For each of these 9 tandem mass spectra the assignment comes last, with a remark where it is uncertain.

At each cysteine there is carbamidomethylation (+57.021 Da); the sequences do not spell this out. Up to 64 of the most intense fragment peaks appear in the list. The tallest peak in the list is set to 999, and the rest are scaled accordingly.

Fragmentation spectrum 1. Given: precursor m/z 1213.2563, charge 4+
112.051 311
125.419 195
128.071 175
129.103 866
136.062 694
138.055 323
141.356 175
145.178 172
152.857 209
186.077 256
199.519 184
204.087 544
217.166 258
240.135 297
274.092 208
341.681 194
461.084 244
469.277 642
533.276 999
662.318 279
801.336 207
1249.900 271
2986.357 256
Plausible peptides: no peptide assigned

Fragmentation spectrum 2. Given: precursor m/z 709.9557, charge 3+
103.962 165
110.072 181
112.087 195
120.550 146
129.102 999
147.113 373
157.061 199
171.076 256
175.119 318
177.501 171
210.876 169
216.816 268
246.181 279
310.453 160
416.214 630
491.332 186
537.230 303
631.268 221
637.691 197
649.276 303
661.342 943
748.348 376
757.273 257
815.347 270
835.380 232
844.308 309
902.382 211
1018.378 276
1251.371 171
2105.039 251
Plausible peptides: no peptide assigned

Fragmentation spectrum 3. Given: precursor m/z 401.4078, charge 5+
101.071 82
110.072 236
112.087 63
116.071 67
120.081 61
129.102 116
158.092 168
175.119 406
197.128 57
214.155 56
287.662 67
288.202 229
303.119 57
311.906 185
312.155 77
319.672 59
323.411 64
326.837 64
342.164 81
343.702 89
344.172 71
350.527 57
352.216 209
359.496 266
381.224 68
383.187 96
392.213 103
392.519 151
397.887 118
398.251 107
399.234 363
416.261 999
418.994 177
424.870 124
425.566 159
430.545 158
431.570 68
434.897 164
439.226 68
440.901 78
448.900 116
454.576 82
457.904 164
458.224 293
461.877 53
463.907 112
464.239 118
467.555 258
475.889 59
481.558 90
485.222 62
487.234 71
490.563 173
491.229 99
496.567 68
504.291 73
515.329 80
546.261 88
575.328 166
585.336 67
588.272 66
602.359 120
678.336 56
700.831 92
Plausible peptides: none found

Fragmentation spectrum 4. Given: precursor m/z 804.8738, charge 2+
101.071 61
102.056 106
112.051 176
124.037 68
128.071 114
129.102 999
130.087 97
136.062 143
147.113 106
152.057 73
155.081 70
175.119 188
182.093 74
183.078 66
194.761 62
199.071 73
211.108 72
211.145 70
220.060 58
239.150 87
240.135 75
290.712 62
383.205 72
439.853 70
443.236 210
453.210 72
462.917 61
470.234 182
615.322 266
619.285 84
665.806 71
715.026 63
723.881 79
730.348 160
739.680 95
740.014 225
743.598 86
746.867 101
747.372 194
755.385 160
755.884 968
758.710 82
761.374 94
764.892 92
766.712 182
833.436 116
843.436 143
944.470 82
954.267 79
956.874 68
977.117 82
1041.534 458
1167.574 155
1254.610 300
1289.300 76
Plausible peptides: {"KQSGS(+79.97)PTLDTAPNGR": "95%"}
Explained intensity: 41%
Bond coverage: 6 of 14
Ion assignments:
  101.071 imm(Q)
  175.119 y1
  239.150 b2-H2O
  240.135 b2-NH3
  383.205 b4-H2O
  443.236 y4
  470.234 b5-H3PO4
  615.322 y6
  730.348 y7
  755.884 p-H3PO4²⁺
  843.436 y8
  1041.534 y10
  1167.574 y12-H3PO4
  1254.610 y13-H3PO4

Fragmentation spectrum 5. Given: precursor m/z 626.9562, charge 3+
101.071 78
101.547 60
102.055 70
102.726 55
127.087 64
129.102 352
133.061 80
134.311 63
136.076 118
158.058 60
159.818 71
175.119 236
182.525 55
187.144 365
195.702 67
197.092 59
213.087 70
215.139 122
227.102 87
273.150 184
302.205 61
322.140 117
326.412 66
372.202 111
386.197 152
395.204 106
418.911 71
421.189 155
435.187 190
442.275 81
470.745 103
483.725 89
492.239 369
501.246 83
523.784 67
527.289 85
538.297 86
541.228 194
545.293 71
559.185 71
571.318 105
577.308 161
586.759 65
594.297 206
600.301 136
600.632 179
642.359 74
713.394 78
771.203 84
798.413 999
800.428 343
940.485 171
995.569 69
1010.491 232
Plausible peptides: {"RYRS(+79.97)PEPDPYLSYR": "99%"}
Explained intensity: 45%
Bond coverage: 5 of 13
Ion assignments:
  102.055 imm(E)
  136.076 imm(Y)
  175.119 y1
  213.087 PD internal
  227.102 PE internal
  273.150 b4-H3PO4²⁺
  322.140 b4²⁺
  386.197 b6-H3PO4²⁺
  435.187 b6²⁺
  492.239 b8-H3PO4²⁺
  538.297 y4
  541.228 b8²⁺
  545.293 b4-H3PO4
  594.297 p-H3PO4³⁺
  798.413 y6
  1010.491 y8

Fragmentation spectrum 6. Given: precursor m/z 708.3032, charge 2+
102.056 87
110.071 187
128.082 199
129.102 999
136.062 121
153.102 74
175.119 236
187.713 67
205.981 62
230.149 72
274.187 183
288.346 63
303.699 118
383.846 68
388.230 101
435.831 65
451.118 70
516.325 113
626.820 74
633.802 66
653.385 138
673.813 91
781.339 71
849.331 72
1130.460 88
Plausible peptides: no reliable match

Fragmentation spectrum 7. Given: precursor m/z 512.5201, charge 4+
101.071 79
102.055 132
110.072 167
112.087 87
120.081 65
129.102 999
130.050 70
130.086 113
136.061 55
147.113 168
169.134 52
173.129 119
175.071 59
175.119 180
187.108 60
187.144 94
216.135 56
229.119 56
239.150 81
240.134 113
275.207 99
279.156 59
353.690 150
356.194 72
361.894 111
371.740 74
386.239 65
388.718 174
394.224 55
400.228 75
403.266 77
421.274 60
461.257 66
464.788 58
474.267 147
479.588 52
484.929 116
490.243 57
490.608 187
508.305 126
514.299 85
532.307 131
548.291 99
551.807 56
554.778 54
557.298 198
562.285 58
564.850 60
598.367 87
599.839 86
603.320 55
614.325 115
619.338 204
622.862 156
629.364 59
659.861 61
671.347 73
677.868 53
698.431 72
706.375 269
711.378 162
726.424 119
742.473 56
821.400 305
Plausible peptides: unassigned

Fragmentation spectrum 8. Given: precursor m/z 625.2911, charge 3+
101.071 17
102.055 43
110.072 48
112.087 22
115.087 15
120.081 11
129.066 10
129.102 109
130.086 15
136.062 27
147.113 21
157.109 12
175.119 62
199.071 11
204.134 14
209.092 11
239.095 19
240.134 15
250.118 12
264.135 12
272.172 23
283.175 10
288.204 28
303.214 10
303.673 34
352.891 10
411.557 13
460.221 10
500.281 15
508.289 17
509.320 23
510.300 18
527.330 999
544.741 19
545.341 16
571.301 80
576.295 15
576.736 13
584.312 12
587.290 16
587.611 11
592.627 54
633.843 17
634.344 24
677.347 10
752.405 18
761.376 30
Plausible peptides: none found

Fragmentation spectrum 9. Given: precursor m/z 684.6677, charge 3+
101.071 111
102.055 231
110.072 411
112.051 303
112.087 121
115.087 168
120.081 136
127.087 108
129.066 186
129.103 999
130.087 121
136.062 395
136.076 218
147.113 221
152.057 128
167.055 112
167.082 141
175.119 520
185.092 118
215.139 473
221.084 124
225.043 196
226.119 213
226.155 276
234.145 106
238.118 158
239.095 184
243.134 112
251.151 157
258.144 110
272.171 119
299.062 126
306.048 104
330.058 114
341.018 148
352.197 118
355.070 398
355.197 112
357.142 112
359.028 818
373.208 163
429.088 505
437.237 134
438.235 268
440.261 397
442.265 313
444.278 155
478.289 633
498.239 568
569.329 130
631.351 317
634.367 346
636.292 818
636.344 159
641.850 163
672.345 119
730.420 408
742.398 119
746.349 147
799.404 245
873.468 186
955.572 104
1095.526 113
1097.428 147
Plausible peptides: no peptide assigned

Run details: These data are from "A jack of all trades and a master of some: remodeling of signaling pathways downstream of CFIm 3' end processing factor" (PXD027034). The sample was prepared from Homo sapiens. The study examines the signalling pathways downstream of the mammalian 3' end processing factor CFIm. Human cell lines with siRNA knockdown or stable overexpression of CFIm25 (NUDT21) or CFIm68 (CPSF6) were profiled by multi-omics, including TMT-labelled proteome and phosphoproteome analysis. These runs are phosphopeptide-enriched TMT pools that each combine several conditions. Sample details: material: cultured cells (cell line). Measured on Q Exactive HF.